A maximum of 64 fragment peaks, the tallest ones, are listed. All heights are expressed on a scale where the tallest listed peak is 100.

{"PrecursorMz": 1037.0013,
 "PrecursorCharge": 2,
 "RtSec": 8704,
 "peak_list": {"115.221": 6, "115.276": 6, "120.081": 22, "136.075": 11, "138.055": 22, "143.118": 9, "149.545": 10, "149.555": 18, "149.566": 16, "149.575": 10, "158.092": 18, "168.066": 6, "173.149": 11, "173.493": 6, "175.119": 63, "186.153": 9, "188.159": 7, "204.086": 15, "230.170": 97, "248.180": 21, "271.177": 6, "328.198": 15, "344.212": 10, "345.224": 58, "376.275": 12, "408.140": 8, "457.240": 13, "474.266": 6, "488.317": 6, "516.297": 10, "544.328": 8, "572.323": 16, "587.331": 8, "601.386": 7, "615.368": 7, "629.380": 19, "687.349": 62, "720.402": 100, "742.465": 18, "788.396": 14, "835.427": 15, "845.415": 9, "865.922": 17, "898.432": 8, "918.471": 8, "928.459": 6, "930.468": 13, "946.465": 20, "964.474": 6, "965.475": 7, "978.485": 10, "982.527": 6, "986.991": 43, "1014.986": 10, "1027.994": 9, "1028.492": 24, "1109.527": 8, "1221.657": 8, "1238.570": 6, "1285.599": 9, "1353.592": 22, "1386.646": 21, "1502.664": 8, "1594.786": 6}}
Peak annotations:
720.402	y6
230.170	cleaved tag
175.119	y1
687.349	b3
345.224	y3
1028.492	p-NH3^2+
1353.592	b9
120.081	F immonium
1386.646	y12
946.465	b6
158.092	y1-NH3
572.323	b2
835.427	y7
328.198	y3-NH3
788.396	b4
457.240	y4-NH3
136.075	Y immonium
344.212	b1
1027.994	p-H2O^2+
1285.599	y11
845.415	b5
1109.527	b7
544.328	a2
408.140	internal YED
918.471	a6
965.475	y8 isotope
271.177	y2-NH3
964.474	y8
928.459	b6-H2O
474.266	y4
1238.570	b8
Peptide call: (+229.16)-NK(+100.02)DTGTYEDFVEGLR, probability 0.90
Modifications: a TMT 6/10/11-plex tag on the N-terminus and succinylation on K2 | Chemical formula: C87[13C]4H138N21[15N]O33 | Mass error: -1.0 ppm | Intensity explained: 64% | Bonds covered: 12 of 14 | Precursor neutral mass: 2071.988 Da | Order not fixed by the main ion series: F10-V11, G13-L14

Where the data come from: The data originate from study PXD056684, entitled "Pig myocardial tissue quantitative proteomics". The sample was taken from Sus scrofa domesticus. Sample details: strain: Large White; material: myocardial tissue. The proteins were cleaved with trypsin. The instrument was Orbitrap Fusion, and the fragmentation method was HCD.